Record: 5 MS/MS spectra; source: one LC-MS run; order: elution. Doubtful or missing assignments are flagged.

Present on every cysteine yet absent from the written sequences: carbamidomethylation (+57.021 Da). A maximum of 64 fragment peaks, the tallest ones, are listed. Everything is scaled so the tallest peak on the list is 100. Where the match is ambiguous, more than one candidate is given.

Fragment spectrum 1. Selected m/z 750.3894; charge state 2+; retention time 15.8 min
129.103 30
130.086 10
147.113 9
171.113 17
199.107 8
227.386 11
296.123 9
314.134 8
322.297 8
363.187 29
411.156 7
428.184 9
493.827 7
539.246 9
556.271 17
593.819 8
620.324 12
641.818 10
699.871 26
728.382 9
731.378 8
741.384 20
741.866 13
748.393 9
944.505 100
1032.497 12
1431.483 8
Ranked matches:
#1 TPDNKPVQGSISEK, probability 0.99
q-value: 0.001
Taxon: Saccharomyces cerevisiae
Measured neutral mass: 1498.764 Da
Annotated peaks: 129.103 y1-H2O | 130.086 y1-NH3 | 147.113 y1 | 171.113 a2 | 199.107 b2 | 296.123 b3-H2O | 314.134 b3 | 363.187 y3 | 411.156 b4-NH3 | 539.246 b5-NH3 | 556.271 b5 | 593.819 y11^2 | 620.324 y6 | 699.871 y13^2 | 741.384 precursor-H2O^2 | 944.505 y9

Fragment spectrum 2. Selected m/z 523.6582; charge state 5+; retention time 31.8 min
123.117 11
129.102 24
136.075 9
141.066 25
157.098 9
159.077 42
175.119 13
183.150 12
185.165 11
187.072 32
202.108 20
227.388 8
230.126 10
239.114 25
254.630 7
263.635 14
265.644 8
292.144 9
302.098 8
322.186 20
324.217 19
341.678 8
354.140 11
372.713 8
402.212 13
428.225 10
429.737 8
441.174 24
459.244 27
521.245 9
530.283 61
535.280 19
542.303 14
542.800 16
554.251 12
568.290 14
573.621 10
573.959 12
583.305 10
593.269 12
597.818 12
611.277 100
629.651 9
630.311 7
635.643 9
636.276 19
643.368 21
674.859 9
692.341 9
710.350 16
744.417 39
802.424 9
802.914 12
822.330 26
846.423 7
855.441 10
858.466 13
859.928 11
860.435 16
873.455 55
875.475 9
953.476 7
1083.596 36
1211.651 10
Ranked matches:
#1 THDSIGVGEDGPTHQPIETLAHFR, probability 0.99
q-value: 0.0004
Taxon: Saccharomyces cerevisiae
Measured neutral mass: 2613.255 Da
Annotated peaks: 129.102 int(GV-CO) | 157.098 int(GV) | 159.077 int(GE-CO) | 175.119 y1 | 187.072 int(GE) | 230.126 y3^2 | 239.114 b2 | 265.644 y4^2 | 302.098 int(GED) | 322.186 y2 | 354.140 b3 | 372.713 y6^2 | 428.225 y7-H2O^2 | 441.174 b4 | 459.244 y3 | 530.283 y4 | 535.280 y14^3 | 542.303 y9^2 | 542.800 y9^2+i | 554.251 b5 | 573.621 y15^3 | 573.959 y15^3+i | 593.269 b6-H2O | 597.818 y10-NH3^2 | 611.277 b6 | 635.643 y17^3 | 643.368 y5 | 674.859 y11^2 | 692.341 b7-H2O | 710.350 b7 | 744.417 y6 | 802.424 y14^2 | 855.441 y7-H2O | 859.928 y15^2 | 860.435 y15^2+i | 873.455 y7 | 1083.596 y9 | 1211.651 y10

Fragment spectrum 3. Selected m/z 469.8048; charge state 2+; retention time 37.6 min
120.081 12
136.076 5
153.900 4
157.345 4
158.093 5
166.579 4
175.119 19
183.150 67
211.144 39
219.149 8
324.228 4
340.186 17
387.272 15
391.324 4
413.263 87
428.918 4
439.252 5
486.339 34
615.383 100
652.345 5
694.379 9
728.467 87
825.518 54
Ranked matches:
#1 IPLEVIVR, probability 0.99
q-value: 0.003
Taxon: Saccharomyces cerevisiae
Measured neutral mass: 937.595 Da
Annotated peaks: 158.093 y1-NH3 | 175.119 y1 | 183.150 a2 | 211.144 b2 | 324.228 b3 | 340.186 int(PLE) | 387.272 y3 | 413.263 y7^2 | 439.252 int(PLEV) | 486.339 y4 | 615.383 y5 | 728.467 y6 | 825.518 y7

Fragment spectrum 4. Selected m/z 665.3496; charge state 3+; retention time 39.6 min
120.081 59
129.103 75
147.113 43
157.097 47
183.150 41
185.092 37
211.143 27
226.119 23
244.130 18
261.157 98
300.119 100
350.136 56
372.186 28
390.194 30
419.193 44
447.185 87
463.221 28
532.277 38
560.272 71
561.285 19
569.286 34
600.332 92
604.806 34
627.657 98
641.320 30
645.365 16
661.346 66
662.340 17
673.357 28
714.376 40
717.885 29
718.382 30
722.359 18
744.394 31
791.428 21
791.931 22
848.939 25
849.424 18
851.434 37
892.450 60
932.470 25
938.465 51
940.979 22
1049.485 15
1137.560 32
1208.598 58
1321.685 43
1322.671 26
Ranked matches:
#1 IPSDFILAAQSHNPIENK, probability 0.99
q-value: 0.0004
Taxon: Saccharomyces cerevisiae
Measured neutral mass: 1993.027 Da
Annotated peaks: 120.081 immonium F | 129.103 y1-H2O | 147.113 y1 | 157.097 int(PS-CO) | 183.150 a2 | 185.092 int(PS) | 211.143 b2 | 244.130 y2-NH3 | 261.157 y2 | 300.119 int(PSD) | 350.136 int(SDF) | 372.186 y3-H2O | 390.194 y3 | 447.185 int(PSDF) | 463.221 int(SDFI) | 532.277 a5 | 560.272 b5 | 569.286 y10^2 | 600.332 y5 | 604.806 y11^2 | 627.657 y17^3 | 661.346 y12^2 | 673.357 b6 | 714.376 y6 | 717.885 y13^2 | 718.382 y13^2+i | 791.428 y14^2 | 791.931 y14^2+i | 848.939 y15^2 | 851.434 y7 | 892.450 y16^2 | 932.470 y17-NH3^2 | 938.465 y8 | 940.979 y17^2 | 1049.485 y9-NH3 | 1137.560 y10 | 1208.598 y11 | 1321.685 y12

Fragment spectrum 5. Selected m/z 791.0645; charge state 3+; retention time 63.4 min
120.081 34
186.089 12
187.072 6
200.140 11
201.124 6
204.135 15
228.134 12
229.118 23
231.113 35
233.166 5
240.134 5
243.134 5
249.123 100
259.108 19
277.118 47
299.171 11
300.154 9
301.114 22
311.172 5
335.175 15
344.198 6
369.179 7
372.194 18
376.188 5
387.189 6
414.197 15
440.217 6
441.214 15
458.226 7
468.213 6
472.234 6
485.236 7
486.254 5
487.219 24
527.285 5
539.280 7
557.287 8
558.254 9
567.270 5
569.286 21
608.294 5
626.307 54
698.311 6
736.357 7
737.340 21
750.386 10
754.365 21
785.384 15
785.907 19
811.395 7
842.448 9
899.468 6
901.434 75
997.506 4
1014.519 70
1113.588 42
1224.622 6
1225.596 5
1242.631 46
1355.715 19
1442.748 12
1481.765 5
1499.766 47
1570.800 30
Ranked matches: no peptide assigned
Measured neutral mass: 2370.172 Da

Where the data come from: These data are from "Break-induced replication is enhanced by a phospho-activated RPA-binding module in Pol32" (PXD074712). The study covers Escherichia coli and Saccharomyces cerevisiae. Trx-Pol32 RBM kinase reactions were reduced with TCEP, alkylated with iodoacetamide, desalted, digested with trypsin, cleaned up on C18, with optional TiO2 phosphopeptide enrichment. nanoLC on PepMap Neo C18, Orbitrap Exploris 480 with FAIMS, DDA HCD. Conditions of this sample: material: recombinant Trx-Pol32 RBM (aa 248-264) fusion protein expressed in E. coli; treatment: in vitro kinase reaction with TAP-tagged Cdc5. Peptides were produced with trypsin as the protease. Tandem mass spectra were obtained on Orbitrap Exploris 480 by means of HCD fragmentation.